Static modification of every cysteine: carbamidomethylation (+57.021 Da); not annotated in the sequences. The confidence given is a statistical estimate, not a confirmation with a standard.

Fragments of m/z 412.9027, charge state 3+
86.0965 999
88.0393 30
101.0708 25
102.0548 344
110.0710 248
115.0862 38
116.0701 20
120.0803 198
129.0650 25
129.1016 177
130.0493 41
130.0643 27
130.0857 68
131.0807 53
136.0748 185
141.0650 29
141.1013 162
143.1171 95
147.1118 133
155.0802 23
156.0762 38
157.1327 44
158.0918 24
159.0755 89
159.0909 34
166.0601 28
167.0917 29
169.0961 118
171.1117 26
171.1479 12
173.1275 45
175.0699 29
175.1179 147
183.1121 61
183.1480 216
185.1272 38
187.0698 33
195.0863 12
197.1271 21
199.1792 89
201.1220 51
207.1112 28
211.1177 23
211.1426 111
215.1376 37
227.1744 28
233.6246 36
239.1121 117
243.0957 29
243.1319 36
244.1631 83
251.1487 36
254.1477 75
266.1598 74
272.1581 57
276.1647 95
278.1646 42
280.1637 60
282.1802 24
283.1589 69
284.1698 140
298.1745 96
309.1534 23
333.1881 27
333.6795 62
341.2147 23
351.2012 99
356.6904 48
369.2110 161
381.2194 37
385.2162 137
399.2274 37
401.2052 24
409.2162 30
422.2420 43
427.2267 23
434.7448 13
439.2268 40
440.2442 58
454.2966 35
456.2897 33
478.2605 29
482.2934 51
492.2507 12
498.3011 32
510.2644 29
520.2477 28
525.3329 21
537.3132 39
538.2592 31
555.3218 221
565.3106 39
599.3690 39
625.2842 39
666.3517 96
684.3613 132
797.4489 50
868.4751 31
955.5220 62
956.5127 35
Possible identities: {"APLSALEGLTHK": "99%"}
PTMs: none
Elemental formula: C55H93N15O17
Precursor mass error: -0.9 ppm
Cleavages seen: 10 of 11
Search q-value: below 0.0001
Organism: Phaeodactylum tricornutum
Observed mass: 1235.686 Da
Stretches of unproven order: A1-P2
Fragment annotation: 86.0965 (L/I immonium), 102.0548 (E immonium), 110.0710 (H immonium), 129.1016 (y1-H2O), 130.0857 (y1-NH3), 131.0807 (int(SA-CO)), 141.0650 (int(SA-H2O)), 141.1013 (a2), 143.1171 (int(GL-CO)), 147.1118 (y1), 157.1327 (int(AL-CO)), 159.0755 (int(SA)), 169.0961 (b2), 171.1117 (int(GL)), 173.1275 (int(LS-CO)), 183.1121 (int(LS-H2O)), 183.1480 (int(PL-CO)), 185.1272 (int(AL)), 187.0698 (int(EG)), 197.1271 (int(LT-H2O)), 201.1220 (int(LS)), 211.1177 (int(TH-CO)), 211.1426 (int(PL)), 215.1376 (int(LT)), 239.1121 (int(TH)), 243.1319 (int(LE)), 254.1477 (int(LSA-H2O)), 266.1598 (y2-H2O), 272.1581 (int(LSA)), 278.1646 (y5^2), 280.1637 (int(PLS-H2O)), 282.1802 (b3), 284.1698 (y2), 298.1745 (int(PLS)), 333.6795 (y6-H2O^2), 341.2147 (a4), 351.2012 (b4-H2O), 369.2110 (b4), 385.2162 (y3), 399.2274 (y7^2), 409.2162 (int(GLTH)), 422.2420 (b5-H2O), 434.7448 (y8^2), 440.2442 (b5), 478.2605 (y9^2), 482.2934 (int(PLSAL)), 498.3011 (y4), 537.3132 (y5-H2O), 555.3218 (y5), 666.3517 (y6-H2O), 684.3613 (y6), 797.4489 (y7), 868.4751 (y8), 955.5220 (y9)

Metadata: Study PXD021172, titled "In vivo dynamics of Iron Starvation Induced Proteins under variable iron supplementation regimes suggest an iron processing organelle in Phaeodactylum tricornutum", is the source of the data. Taxonomy: Phaeodactylum tricornutum. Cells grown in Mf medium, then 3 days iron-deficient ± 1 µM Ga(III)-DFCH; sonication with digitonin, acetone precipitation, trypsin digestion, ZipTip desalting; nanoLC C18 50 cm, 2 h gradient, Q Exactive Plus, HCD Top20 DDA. Experimental condition: material: cells. The sample was digested using trypsin. The instrument used was Q Exactive Plus.